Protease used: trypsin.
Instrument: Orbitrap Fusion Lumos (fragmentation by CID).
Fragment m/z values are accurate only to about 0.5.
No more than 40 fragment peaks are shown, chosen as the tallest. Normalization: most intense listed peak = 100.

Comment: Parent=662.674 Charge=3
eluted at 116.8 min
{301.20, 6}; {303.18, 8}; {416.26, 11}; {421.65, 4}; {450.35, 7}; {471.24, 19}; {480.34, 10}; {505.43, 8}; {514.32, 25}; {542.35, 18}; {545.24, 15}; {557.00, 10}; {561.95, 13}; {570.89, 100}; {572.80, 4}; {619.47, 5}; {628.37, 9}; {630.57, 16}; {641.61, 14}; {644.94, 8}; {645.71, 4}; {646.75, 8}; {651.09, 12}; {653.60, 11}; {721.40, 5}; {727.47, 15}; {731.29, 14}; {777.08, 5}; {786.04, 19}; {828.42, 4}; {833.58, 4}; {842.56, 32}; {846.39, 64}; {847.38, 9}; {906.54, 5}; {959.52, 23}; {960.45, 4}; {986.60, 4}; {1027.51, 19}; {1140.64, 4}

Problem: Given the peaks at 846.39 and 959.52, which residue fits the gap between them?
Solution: The spacing of 113.13 matches leucine or isoleucine (L/I), whose residue mass is 113.08.

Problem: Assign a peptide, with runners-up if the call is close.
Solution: [TMT6plex]-AAVAGQDGQIDADELQR (0.99)

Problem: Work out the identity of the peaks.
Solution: b(1) 301.20, y(2) 303.18, y(3) 416.26, b(8)++ 450.35, b(3) or y(8)-H2O++ 471.24, y(8)++ 480.34, b(9)-H2O++ 505.43, b(9)++ or a(4) 514.32, b(4) 542.35, y(4) 545.24, b(10)-H2O++ 561.95, b(10)++ 570.89, y(10)++ 572.80, b(11)-H2O++ 619.47, b(11)++ 628.37, y(11)++ 630.57, b(13)++ 721.40, b(6) 727.47, y(6) 731.29, b(14)-H2O++ 777.08, b(14)++ 786.04, y(7)-H2O 828.42, b(15)-H2O++ 833.58, b(15)++ 842.56, y(7) 846.39, y(7) M+1 847.38, b(16)++ 906.54, y(8) 959.52, y(8) M+1 960.45, b(9) 1027.51, b(10) 1140.64